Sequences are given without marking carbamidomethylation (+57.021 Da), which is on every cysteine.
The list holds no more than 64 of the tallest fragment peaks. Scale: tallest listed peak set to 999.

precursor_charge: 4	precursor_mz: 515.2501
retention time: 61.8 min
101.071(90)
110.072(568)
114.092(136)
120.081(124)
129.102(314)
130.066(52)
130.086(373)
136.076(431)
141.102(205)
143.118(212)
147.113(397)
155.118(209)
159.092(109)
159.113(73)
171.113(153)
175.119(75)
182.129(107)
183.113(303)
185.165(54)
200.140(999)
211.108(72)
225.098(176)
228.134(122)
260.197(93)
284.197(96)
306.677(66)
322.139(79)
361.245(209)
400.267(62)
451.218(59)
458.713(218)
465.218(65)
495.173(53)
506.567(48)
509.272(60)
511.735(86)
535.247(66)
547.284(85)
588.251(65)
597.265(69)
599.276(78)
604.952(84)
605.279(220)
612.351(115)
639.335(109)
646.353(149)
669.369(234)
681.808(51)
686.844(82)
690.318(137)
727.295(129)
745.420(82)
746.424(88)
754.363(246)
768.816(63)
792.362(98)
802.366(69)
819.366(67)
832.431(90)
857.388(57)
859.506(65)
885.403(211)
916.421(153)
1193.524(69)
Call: NIQVSHSVGNHMDYDTLK (0.99)
Mods: none
Molecular formula: C87H136N26O30S
Theoretical neutral mass: 2056.9636 Da
Share of listed intensity explained: 52%
Cleavages seen: 11 of 17
Identified fragments: y1+ at 147.113, y2+ at 260.197, y3+ at 361.245, y5+ at 639.335, y6+ at 754.363, y7+ at 885.403, y8++ at 511.735, y10+ at 1193.524, y10++ at 597.265, y12++ at 690.318, y14++ at 802.366, y14+++ at 535.247, b2+ at 228.134, y1-H2O+ at 129.102, y1-NH3+ at 130.086, y12-NH3++ at 681.808, b2-NH3+ at 211.108, a2+ at 200.140, int SH at 225.098, int DYDT at 495.173, imm Q at 101.071, imm H at 110.072, imm Y at 136.076

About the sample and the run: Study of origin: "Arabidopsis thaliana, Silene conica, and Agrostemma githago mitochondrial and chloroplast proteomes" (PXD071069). Conditions of this sample: organism: Arabidopsis thaliana; strain: Col-0; material: purified chloroplasts from rosette leaves; time: about 9 weeks after sowing; medium: potting mix, short day (10 h light); extract: PreOmics iST lysis, S-trap tryptic digest. Peptides were generated by digestion with trypsin. Note that the data were acquired on Q Exactive HF with HCD fragmentation.